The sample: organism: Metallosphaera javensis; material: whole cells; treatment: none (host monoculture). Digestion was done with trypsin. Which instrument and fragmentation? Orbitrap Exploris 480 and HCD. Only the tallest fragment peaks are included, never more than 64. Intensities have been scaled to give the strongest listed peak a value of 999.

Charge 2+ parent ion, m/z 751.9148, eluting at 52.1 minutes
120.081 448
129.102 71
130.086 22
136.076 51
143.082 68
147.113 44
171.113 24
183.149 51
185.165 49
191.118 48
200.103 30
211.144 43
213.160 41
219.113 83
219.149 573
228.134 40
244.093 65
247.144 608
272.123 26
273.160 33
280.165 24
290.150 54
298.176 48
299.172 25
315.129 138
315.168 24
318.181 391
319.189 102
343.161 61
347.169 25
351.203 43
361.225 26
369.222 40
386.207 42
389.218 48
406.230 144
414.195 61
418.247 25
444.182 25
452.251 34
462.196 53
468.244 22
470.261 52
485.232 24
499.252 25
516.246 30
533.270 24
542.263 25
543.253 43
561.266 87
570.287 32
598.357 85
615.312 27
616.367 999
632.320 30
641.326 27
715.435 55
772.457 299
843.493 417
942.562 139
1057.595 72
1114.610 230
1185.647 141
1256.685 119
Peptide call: VFAAGDVAGVPLSATK
Confidence in the match: 0.99
Modified residues: none
Calculated monoisotopic mass: 1501.8140 Da
Mass error: +0.7 ppm
Backbone bonds with an ion: 11 of 15
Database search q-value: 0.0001
Measured neutral mass: 1501.815 Da
Residues whose order the peaks leave open: V1-F2, P11-L12, S13-T15
Marked peaks:
y1 +K	147.113
y4 +SAT	406.230
y6 +PL	616.367
y7 +V	715.435
y8 +G	772.457
y9 +A	843.493
y10 +V	942.562
y11 +D	1057.595
y12 +G	1114.610
y13 +A	1185.647
y14 +A	1256.685
b2 +VF	247.144
b3 +A	318.181
b4 +A	389.218
b6 +GD	561.266
y1-H2O	129.102
y1-NH3	130.086
y6-H2O	598.357
b6-H2O	543.253
a2	219.149
a4	361.225
a6	533.270
internal AA	143.082
internal VA	171.113
internal PL-CO	183.149
internal FA-CO	191.118
internal AAG	200.103
internal PL	211.144
internal FA	219.113
internal VAG	228.134
internal AGD	244.093
internal GDV	272.123
internal PLS-H2O	280.165
internal FAA	290.150
internal PLS	298.176
internal AAGD	315.129
internal AGDV	343.161
internal FAAG	347.169
internal PLSAT	470.261
imm(F)	120.081